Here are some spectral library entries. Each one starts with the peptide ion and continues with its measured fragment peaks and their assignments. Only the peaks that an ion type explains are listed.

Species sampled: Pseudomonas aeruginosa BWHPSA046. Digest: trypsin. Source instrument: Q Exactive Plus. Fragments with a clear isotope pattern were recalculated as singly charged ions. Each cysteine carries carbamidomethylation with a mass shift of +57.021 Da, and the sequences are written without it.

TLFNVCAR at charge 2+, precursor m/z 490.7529
```text
72.08 = 29 (Imm-V)
74.06 = 10 (a1)
86.10 = 100 (Imm-L/I)
87.06 = 4 (Imm-N)
112.09 = 3 (Imm-R-NH3)
120.08 = 39 (Imm-F)
157.11 = 2 (y1-H2O)
175.12 = 23 (y1)
187.14 = 82 (a2)
197.13 = 4 (b2-H2O)
215.14 = 16 (b2)
246.16 = 4 (y2)
406.19 = 8 (y3)
505.26 = 11 (y4)
619.30 = 20 (y5)
766.36 = 74 (y6)
```
Confidence: firm

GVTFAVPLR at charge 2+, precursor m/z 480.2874
```text
70.07 = 32 (Imm-P)
72.08 = 39 (Imm-V)
74.06 = 20 (Imm-T)
86.10 = 99 (Imm-L/I)
120.08 = 31 (Imm-F)
129.10 = 69 (a2)
157.10 = 32 (b2)
175.12 = 13 (y1)
240.14 = 20 (b3-H2O)
258.15 = 27 (b3)
368.23 = 13 (y3-NH3)
385.26 = 42 (y3)
484.32 = 34 (y4)
555.36 = 100 (y5)
702.42 = 26 (y6)
803.47 = 29 (y7)
```
Confidence: firm

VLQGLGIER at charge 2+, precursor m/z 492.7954
```text
72.08 = 34 (Imm-V)
84.04 = 14 (Imm-E-H2O)
86.10 = 100 (Imm-L/I)
101.07 = 20 (Imm-Q)
102.06 = 8 (Imm-E)
112.09 = 2 (Imm-R-NH3)
143.12 = 5 (int GL-CO)
171.11 = 3 (int GL)
175.12 = 17 (y1)
185.16 = 30 (a2)
186.09 = 3 (int QG)
213.16 = 10 (b2)
242.15 = 5 (int LQ)
304.16 = 4 (y2)
417.25 = 3 (y3)
474.27 = 16 (y4)
587.35 = 4 (y5)
644.37 = 32 (y6)
754.42 = 17 (y7-H2O)
755.40 = 8 (y7-NH3)
772.43 = 41 (y7)
885.51 = 2 (y8)
```
Confidence: firm

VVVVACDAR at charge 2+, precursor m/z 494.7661
```text
72.08 = 74 (Imm-V)
158.09 = 3 (y1-NH3)
171.15 = 98 (a2)
175.12 = 14 (y1)
199.14 = 74 (b2)
246.16 = 30 (y2)
298.21 = 17 (b3)
347.10 = 2 (int ACD)
521.21 = 10 (y4)
592.25 = 58 (y5)
691.32 = 60 (y6)
790.39 = 100 (y7)
889.46 = 7 (y8)
```
Confidence: firm